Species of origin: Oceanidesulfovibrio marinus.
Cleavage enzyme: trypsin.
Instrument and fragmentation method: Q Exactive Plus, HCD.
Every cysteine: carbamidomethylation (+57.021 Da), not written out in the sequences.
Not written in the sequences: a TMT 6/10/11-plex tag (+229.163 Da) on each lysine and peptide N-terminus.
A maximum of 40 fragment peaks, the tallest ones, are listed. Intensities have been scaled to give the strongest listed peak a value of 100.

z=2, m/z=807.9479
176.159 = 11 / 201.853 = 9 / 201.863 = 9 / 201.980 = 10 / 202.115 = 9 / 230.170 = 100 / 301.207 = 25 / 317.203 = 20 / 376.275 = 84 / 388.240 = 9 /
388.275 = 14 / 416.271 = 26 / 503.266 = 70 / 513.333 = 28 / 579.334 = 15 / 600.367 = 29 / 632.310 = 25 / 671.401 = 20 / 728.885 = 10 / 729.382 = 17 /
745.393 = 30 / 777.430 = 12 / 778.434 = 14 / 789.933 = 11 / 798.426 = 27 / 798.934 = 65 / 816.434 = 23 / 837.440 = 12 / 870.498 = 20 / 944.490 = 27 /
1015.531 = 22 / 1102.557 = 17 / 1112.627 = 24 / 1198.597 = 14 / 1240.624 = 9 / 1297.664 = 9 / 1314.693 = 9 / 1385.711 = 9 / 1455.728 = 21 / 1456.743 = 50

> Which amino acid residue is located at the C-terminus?
That is lysine (K).

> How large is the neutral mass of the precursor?
1613.881 Da. Working: subtract the proton mass 1.00728 from the m/z, then multiply by 2.

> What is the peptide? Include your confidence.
{"ASDELAQASHK": "99%"}

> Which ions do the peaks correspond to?
y1 (376.275), y2 (513.333), y3 (600.367), y4 (671.401), y6 (870.498), y8 (1112.627), y10 (1314.693), b1 (301.207), b2 (388.240), b3 (503.266), b4 (632.310), b5 (745.393), b6 (816.434), b7 (944.490), b8 (1015.531), b9 (1102.557), y10-NH3 (1297.664), b6-H2O (798.426), p-H2O^2+ (798.934), intact tag (230.170)